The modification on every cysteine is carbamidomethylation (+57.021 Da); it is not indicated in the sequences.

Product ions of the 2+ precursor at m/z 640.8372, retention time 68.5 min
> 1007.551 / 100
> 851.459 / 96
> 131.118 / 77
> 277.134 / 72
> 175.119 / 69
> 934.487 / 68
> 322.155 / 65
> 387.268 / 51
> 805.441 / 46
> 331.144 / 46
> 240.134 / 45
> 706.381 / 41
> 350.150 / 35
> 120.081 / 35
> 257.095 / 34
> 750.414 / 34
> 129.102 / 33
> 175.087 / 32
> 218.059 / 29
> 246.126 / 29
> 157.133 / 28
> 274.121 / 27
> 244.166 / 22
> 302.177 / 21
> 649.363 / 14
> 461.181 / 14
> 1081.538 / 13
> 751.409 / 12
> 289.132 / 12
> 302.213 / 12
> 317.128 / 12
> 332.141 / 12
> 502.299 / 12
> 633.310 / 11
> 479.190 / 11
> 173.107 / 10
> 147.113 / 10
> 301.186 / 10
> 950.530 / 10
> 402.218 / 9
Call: LCGVTTFDVIR
Assignment confidence: 99%
Not ruled out: -
Calculated monoisotopic mass: 1279.6595 Da | Intensity explained: 40% | Bond coverage: 8 of 10 | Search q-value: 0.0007 | Species: Phaeodactylum tricornutum | Measured neutral mass: 1279.660 Da | Stretches of unproven order: L1-C2, V9-I10
Explained peaks:
> 1007.551 / 100 "y9"
> 851.459 / 96 "y7"
> 131.118 / 77 "?"
> 277.134 / 72 "?"
> 175.119 / 69 "y1"
> 934.487 / 68 "?"
> 322.155 / 65 "?"
> 387.268 / 51 "y3"
> 805.441 / 46 "?"
> 331.144 / 46 "b3"
> 240.134 / 45 "?"
> 706.381 / 41 "?"
> 350.150 / 35 "?"
> 120.081 / 35 "immonium F"
> 257.095 / 34 "?"
> 750.414 / 34 "y6"
> 129.102 / 33 "?"
> 175.087 / 32 "?"
> 218.059 / 29 "?"
> 246.126 / 29 "a2"
> 157.133 / 28 "?"
> 274.121 / 27 "b2"
> 244.166 / 22 "?"
> 302.177 / 21 "?"
> 649.363 / 14 "y5"
> 461.181 / 14 "?"
> 1081.538 / 13 "?"
> 751.409 / 12 "?"
> 289.132 / 12 "?"
> 302.213 / 12 "?"
> 317.128 / 12 "internal-CGV"
> 332.141 / 12 "?"
> 502.299 / 12 "y4"
> 633.310 / 11 "?"
> 479.190 / 11 "?"
> 173.107 / 10 "?"
> 147.113 / 10 "?"
> 301.186 / 10 "?"
> 950.530 / 10 "y8"
> 402.218 / 9 "?"

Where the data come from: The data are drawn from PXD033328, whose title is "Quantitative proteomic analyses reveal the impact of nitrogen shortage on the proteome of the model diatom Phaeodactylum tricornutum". This one is from Phaeodactylum tricornutum. Conditions of this sample: strain: Pt1 CCMP2561; material: cells; time: 7 days. The peptides result from digestion with trypsin. Note that the data were acquired on Q Exactive HF with HCD fragmentation.